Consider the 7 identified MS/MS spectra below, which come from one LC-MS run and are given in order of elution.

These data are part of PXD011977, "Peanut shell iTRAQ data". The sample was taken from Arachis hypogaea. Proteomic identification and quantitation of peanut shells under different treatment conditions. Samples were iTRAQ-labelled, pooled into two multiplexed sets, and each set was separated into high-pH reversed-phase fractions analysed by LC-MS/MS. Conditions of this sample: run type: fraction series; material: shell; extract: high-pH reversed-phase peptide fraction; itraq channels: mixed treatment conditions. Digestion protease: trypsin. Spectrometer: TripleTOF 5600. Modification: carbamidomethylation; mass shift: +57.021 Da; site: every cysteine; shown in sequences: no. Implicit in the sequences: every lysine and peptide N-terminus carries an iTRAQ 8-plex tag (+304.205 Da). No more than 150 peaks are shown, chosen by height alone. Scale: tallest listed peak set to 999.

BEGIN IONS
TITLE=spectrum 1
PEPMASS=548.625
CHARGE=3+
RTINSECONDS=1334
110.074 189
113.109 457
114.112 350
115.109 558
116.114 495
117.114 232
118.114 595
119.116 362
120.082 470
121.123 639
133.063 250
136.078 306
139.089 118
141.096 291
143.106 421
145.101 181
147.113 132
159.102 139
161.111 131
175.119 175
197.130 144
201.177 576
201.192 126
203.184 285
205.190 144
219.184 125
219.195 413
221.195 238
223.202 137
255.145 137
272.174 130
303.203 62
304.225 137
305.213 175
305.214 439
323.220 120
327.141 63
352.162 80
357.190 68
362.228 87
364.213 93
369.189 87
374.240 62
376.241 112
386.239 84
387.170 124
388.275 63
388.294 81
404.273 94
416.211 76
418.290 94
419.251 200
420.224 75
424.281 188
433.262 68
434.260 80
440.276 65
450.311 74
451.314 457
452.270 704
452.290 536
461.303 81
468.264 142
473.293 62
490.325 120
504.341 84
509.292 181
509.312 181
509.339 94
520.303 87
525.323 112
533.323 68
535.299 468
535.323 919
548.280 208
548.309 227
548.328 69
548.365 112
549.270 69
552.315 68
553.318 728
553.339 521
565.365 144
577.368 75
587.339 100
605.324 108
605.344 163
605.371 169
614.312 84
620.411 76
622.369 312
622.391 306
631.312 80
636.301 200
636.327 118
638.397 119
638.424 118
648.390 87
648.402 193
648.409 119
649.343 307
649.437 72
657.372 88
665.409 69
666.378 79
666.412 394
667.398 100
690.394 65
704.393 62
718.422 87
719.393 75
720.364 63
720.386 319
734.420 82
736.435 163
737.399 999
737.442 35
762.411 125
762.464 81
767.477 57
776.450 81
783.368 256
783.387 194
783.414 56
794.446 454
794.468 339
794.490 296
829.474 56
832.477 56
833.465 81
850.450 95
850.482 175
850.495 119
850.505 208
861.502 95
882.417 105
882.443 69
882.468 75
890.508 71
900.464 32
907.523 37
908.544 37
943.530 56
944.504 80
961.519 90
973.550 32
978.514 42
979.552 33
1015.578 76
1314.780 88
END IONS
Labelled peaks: 175.119 y(1) +R, 272.174 y(2) +P, 636.301 y(5) +SYN, 783.387 y(6) +F, 882.443 y(7) +V, 649.343 b(4), 861.502 b(6) +LV, 255.145 y(2)-NH3, 369.189 y(3)-NH3, 978.514 y(8)-NH3, 520.303 a(3), 136.078 Imm-Y, 305.214 tag ion, 113.109 tag reporter, 114.112 tag reporter, 115.109 tag reporter, 116.114 tag reporter, 117.114 tag reporter, 118.114 tag reporter, 119.116 tag reporter
Candidates, best first:
1. AGDTLVFSYNPR	good, 90%
Modifications: only the fixed ones
Formula: C67[13C]7H114N19[15N]O22
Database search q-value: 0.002
Order taken from the database: A1-T4, S8-N10

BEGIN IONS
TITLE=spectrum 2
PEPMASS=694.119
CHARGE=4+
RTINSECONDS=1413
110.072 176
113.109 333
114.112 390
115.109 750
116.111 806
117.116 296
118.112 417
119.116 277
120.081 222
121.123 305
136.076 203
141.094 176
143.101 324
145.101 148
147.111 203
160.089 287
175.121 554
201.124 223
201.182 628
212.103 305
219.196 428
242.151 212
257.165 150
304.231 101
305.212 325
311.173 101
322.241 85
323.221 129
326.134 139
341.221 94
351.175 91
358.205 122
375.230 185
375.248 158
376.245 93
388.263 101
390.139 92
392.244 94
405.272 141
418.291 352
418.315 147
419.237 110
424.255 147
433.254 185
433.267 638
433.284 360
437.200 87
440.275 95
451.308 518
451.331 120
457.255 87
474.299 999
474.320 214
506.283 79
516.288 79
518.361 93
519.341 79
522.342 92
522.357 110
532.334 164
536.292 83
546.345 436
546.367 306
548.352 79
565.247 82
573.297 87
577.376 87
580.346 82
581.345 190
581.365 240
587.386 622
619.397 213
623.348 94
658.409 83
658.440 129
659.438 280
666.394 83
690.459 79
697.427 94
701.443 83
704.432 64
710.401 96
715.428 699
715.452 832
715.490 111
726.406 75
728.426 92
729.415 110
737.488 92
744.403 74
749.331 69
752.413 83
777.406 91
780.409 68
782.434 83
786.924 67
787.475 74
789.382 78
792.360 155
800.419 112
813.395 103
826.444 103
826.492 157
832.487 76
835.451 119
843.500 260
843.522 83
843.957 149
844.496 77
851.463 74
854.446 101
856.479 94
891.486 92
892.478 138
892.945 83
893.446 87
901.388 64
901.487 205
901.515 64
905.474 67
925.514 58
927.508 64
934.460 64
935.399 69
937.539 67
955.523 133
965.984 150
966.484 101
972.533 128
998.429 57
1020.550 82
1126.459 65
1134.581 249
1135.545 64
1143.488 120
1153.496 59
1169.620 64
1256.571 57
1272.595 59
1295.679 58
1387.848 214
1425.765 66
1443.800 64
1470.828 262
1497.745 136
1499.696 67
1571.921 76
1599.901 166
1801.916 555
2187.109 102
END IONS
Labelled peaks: 175.121 y(1) +R, 375.230 y(3) +TV, 474.299 y(4) +V, 587.386 y(5) +I, 715.452 y(7) +GA, 843.500 y(8) +Q, 972.533 y(9) +E, 433.267 b(1) +Q, 546.345 b(2) +I, 659.438 b(3) +L, 1470.828 b(10), 1599.901 b(11) +E, 843.957 b(12)++ +S, 1801.916 b(13) +D, 901.487 b(13)++, 965.984 b(14)++ +E, 2187.109 b(17) +QGA, 257.165 y(2)-NH3, 358.205 y(3)-NH3, 697.427 y(7)-H2O, 826.492 y(8)-NH3, 955.523 y(9)-NH3, 835.451 b(12)-NH3++, 892.478 b(13)-H2O++, 892.945 b(13)-NH3++, 405.272 a(1), 518.361 a(2), 242.151 internal-GAI, 305.212 tag ion, 113.109 tag reporter, 114.112 tag reporter, 115.109 tag reporter, 116.111 tag reporter, 117.116 tag reporter, 118.112 tag reporter, 119.116 tag reporter, 844.496 y(8) M+1, 893.446 b(13)-NH3++ M+1, 966.484 b(14)++ M+1
Candidates, best first:
1. QILQNLRGENESDEQGAIVTVR	firm, 99%
Modifications: only the fixed ones
Formula: C109[13C]7H197N36[15N]O41
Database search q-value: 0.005
Order taken from the database: Q4-N10, G16-A17, T20-V21

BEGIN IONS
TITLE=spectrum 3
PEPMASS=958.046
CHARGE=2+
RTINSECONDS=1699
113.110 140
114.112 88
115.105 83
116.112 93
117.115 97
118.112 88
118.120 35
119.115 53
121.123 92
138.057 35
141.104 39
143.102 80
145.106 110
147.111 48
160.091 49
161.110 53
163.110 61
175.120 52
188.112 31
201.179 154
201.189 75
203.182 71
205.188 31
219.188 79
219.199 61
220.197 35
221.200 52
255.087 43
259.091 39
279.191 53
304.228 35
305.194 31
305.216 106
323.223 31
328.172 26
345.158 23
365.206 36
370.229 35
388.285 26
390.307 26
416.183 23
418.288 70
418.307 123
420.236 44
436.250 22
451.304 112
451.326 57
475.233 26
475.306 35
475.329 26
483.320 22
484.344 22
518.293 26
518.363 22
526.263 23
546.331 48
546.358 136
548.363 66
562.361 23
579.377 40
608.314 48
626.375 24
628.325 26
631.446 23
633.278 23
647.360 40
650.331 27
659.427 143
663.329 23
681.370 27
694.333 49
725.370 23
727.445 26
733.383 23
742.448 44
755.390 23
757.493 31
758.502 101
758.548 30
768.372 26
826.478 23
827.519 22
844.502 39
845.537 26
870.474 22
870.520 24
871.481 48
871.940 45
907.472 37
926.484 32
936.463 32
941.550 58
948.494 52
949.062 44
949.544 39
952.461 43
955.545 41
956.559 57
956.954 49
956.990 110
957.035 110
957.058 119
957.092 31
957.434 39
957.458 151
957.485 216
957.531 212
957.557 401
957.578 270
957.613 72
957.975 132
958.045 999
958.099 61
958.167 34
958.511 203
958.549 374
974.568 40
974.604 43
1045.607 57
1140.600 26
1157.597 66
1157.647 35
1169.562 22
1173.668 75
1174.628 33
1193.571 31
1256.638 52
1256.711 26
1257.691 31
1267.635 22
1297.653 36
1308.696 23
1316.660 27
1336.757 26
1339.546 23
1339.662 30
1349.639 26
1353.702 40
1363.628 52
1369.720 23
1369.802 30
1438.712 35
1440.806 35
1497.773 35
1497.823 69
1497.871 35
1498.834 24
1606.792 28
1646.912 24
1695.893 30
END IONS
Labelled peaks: 451.326 y(1) +K, 579.377 y(2) +Q, 742.448 y(3) +Y, 941.550 y(5) +AQ, 1157.597 y(7) +SE, 1440.806 y(10) +AIV, 1497.823 y(11) +G, 546.358 b(3) +LGA, 659.427 b(4) +I, 758.502 b(5) +V, 845.537 b(6) +S, 974.568 b(7) +E, 1045.607 b(8) +A, 1173.668 b(9) +Q, 1336.757 b(10) +Y, 562.361 y(2)-NH3, 1140.600 y(7)-NH3, 827.519 b(6)-H2O, 390.307 a(1), 518.363 a(3), 631.446 a(4), 949.062 p-H2O++, 949.544 p-NH3++, 113.110 tag reporter, 114.112 tag reporter, 115.105 tag reporter, 116.112 tag reporter, 117.115 tag reporter, 118.112 tag reporter, 118.120 tag reporter, 119.115 tag reporter, 1498.834 y(11) M+1
Candidates, best first:
1. LGAIVSEAQYQK	firm, 99%
Modifications: only the fixed ones
Formula: C72[13C]14H143N21[15N]2O25
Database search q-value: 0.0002
Order taken from the database: none

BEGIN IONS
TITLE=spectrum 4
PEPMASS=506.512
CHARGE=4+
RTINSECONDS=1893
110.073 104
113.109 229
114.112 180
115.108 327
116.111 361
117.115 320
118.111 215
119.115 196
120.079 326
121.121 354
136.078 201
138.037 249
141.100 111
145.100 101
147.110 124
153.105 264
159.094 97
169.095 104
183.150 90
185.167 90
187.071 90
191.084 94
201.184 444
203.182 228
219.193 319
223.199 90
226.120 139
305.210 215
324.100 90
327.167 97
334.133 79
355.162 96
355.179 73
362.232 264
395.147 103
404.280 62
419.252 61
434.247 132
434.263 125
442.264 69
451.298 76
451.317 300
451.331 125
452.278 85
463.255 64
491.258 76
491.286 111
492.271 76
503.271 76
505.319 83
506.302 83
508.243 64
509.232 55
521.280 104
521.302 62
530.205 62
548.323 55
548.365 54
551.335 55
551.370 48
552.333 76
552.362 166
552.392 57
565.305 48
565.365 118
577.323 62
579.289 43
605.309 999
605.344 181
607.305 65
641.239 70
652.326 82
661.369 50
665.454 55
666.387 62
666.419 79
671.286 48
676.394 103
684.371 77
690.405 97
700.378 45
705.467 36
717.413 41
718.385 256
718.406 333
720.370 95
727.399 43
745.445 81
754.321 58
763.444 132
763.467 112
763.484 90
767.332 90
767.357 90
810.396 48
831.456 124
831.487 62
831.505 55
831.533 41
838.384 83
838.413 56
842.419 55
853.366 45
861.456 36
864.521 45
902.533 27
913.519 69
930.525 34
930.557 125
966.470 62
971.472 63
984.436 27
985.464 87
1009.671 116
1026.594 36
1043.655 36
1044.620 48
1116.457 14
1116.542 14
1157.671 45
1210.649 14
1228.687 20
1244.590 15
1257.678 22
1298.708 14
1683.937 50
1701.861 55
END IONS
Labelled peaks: 451.317 y(1) +K, 552.362 y(2) +T, 665.454 y(3) +I, 434.263 b(1) +E, 521.280 b(2) +S, 652.326 b(3) +M, 767.357 b(4) +D, 838.384 b(5) +A, 985.464 b(6) +F, 503.271 b(2)-H2O, 810.396 a(5), 305.210 tag ion, 113.109 tag reporter, 114.112 tag reporter, 115.108 tag reporter, 116.111 tag reporter, 117.115 tag reporter, 118.111 tag reporter, 119.115 tag reporter, 121.121 tag reporter
Candidates, best first:
1. ESMDAFMQNITK	good, 90%
Modifications: only the fixed ones
Formula: C73[13C]14H143N21[15N]2O27S2
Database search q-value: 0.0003
Order taken from the database: M7-N9

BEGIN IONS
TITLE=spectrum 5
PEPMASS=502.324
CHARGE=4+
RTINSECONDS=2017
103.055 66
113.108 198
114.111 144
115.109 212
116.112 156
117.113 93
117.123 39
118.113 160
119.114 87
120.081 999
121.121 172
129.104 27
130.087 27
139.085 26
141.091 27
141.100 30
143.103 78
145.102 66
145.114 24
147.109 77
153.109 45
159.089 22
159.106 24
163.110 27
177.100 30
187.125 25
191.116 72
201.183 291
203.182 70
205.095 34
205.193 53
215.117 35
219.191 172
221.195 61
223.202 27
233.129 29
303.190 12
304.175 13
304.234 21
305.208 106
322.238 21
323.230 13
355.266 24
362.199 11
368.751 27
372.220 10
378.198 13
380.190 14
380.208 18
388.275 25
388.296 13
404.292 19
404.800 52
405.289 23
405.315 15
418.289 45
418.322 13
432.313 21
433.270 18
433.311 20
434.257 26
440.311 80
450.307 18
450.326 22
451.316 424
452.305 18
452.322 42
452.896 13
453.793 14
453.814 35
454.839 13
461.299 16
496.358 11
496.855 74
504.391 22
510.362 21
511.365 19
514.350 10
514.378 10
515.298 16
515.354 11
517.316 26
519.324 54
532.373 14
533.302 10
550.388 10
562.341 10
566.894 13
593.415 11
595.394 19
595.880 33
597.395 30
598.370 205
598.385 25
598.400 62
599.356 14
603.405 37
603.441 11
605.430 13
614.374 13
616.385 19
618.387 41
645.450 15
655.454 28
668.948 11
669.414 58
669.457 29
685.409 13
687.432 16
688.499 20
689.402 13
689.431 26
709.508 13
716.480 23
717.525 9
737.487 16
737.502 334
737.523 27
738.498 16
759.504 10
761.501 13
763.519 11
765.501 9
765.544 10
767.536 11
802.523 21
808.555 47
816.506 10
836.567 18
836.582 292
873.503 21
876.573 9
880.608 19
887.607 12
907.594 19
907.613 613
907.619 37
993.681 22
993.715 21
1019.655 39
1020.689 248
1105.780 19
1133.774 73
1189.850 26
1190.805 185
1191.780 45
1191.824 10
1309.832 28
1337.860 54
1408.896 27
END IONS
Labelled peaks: 451.316 y(1) +K, 598.385 y(2) +F, 669.414 y(3) +A, 873.503 y(5) +GF, 737.523 b(1) +K, 836.582 b(2) +V, 907.619 b(3) +A, 1020.689 b(4) +I, 1133.774 b(5) +L, 1190.805 b(6) +G, 1337.860 b(7) +F, 1408.896 b(8) +A, 709.508 a(1), 1105.780 a(5), 305.208 tag ion, 113.108 tag reporter, 114.111 tag reporter, 115.109 tag reporter, 116.112 tag reporter, 117.113 tag reporter, 117.123 tag reporter, 118.113 tag reporter, 119.114 tag reporter, 121.121 tag reporter, 452.322 y(1) M+1
Candidates, best first:
1. KVAILGFAFK	firm, 99%
Modifications: only the fixed ones
Formula: C76[13C]21H160N21[15N]3O20
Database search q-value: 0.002
Order taken from the database: none

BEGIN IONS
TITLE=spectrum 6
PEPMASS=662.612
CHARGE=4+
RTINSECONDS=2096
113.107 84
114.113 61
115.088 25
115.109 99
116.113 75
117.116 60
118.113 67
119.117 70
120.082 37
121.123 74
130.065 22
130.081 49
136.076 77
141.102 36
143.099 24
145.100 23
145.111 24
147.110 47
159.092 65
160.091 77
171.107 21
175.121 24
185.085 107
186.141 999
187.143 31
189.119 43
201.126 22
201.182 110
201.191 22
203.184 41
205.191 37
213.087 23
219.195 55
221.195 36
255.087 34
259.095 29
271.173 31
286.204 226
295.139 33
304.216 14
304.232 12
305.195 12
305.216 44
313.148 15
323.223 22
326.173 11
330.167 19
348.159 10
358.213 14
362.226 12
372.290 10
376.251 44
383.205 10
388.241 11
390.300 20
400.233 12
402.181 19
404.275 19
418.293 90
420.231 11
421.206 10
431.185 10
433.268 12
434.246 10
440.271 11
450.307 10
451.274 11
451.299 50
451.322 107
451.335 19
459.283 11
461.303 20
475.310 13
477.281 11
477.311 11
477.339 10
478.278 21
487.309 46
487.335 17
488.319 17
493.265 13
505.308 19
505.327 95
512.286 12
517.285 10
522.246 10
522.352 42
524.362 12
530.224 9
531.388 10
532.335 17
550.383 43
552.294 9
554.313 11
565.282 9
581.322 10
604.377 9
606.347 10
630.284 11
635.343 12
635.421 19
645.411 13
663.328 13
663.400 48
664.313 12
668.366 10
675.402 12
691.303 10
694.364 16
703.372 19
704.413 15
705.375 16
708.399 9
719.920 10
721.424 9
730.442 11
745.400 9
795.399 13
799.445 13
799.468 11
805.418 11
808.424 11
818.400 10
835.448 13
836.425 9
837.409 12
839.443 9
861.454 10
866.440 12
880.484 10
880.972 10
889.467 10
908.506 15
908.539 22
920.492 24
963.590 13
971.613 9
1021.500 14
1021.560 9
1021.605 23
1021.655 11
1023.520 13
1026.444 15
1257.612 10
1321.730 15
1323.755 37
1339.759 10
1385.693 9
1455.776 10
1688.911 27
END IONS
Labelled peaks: 451.322 y(1) +K, 550.383 y(2) +V, 1339.759 y(8), 719.920 y(9)++ +V, 1688.911 y(11) +SY, 880.484 y(12)++ +A, 418.293 b(1) +L, 505.327 b(2) +S, 730.442 b(4) +PQ, 1455.776 b(11), 388.241 y(4)-NH3++, 1321.730 y(8)-H2O, 487.309 b(2)-H2O, 799.468 b(5)-H2O, 390.300 a(1), 477.339 a(2), 136.076 Imm-Y, 113.107 tag reporter, 114.113 tag reporter, 115.109 tag reporter, 116.113 tag reporter, 117.116 tag reporter, 118.113 tag reporter, 119.117 tag reporter, 121.123 tag reporter
Candidates, best first:
1. LSPQSAASYVFRDEELVK	good, 90%
Modifications: only the fixed ones
Formula: C105[13C]14H191N29[15N]2O36
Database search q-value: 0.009
Order taken from the database: P3-Q4, S5-A6, S8-Y9, R12-L16

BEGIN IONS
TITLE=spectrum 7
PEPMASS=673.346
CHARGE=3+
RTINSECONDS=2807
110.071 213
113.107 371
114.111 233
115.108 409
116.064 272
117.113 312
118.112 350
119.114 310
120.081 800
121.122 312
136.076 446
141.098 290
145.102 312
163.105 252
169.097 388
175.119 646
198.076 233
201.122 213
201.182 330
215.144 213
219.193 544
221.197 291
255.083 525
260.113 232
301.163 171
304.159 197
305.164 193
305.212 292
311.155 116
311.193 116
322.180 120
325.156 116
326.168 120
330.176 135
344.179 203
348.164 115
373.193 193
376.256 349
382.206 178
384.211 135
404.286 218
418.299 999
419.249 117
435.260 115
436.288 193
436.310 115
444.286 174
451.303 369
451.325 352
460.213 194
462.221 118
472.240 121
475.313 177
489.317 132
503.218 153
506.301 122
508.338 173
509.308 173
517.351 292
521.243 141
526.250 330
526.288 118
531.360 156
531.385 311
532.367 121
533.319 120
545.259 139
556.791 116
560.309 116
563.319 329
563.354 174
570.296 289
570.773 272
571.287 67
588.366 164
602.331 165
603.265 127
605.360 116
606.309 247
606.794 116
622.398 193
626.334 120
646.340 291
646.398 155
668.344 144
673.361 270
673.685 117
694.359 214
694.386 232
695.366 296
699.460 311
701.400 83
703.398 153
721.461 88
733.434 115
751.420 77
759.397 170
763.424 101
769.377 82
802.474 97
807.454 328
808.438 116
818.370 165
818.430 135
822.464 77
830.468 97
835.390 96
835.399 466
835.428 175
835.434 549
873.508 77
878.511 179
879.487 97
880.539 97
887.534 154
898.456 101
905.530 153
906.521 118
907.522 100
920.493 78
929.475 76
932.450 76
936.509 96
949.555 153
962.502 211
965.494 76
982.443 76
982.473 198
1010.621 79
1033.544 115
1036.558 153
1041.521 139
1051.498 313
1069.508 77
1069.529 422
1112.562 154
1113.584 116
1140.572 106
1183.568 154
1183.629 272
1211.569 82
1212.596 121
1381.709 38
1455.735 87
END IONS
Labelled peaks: 175.119 y(1) +R, 506.301 y(4) +ALF, 563.319 y(5) +G, 694.359 y(6) +M, 807.454 y(7) +I, 1036.558 y(10) +SAA, 1183.629 y(11) +F, 835.428 b(5), 982.473 b(6) +F, 1069.529 b(7) +S, 1140.572 b(8) +A, 570.773 b(8)++, 606.309 b(9)++ +A, 1455.735 b(11) +IM, 1051.498 b(7)-H2O, 526.250 b(7)-H2O++, 605.360 a(3), 1041.521 a(7), 1112.562 a(8), 305.212 tag ion, 113.107 tag reporter, 114.111 tag reporter, 115.108 tag reporter, 117.113 tag reporter, 118.112 tag reporter, 119.114 tag reporter, 121.122 tag reporter
Candidates, best first:
1. RDGSDFSAAIMGALFR	firm, 99%
Modifications: only the fixed ones
Formula: C81[13C]7H140N25[15N]O26S
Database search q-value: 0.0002
Order taken from the database: R1-D5, A13-F15